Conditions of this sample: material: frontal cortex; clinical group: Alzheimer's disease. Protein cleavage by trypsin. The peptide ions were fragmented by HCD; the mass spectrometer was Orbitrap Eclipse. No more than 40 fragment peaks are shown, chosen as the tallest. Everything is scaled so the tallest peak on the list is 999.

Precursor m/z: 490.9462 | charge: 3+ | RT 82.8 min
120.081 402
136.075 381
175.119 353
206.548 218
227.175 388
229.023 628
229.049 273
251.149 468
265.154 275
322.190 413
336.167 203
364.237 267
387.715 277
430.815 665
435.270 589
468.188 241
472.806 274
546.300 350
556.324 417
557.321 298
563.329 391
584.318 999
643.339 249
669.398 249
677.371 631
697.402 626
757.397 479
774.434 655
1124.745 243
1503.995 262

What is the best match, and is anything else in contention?
LHLGYLPNQLFR
Certainty: 0.99

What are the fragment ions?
{"120.081": "Imm-F", "136.075": "Imm-Y", "175.119": "y1", "251.149": "b2", "322.190": "y2", "364.237": "b3", "387.715": "y6++", "435.270": "y3", "546.300": "y4-NH3", "556.324": "a5", "563.329": "y4", "584.318": "b5", "677.371": "y5", "697.402": "b6", "757.397": "y6-NH3", "774.434": "y6"}

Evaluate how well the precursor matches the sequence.
That is an error of +1.7 ppm, since the calculated m/z is 490.9454.

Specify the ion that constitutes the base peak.
The signal at m/z 584.318 corresponds to b5, namely the first 5 residues (LHLGY), charge 1+.